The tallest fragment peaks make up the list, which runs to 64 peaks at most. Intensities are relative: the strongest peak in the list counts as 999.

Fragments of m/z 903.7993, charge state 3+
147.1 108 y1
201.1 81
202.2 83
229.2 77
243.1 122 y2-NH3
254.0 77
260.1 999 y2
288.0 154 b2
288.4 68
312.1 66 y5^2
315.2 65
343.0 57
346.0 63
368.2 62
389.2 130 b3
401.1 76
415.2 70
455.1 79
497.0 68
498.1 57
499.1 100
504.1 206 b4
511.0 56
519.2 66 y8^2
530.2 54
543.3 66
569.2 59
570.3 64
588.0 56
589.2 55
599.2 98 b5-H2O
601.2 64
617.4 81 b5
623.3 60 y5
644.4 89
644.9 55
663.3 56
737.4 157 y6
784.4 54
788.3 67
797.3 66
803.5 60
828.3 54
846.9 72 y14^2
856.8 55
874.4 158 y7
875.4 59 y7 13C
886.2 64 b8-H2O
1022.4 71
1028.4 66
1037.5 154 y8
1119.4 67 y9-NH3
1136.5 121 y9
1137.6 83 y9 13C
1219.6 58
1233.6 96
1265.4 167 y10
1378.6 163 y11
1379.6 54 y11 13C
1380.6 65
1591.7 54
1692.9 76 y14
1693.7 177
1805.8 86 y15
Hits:
  [Carbamyl]-MLTDLESAINSLIEVYHNYSLLK (prob. 0.85)
Precursor mass error: +1.1 ppm
Share of listed intensity explained: 57%
Backbone bonds with an ion: 15 of 22
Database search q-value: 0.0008
Residues whose order the peaks leave open: M1-L2, E6-A8, N10-L12, Y19-L21

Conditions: The digesting enzyme was trypsin. For these spectra the fragmentation method was HCD. MS2 resolution: low (0.5 m/z tolerance).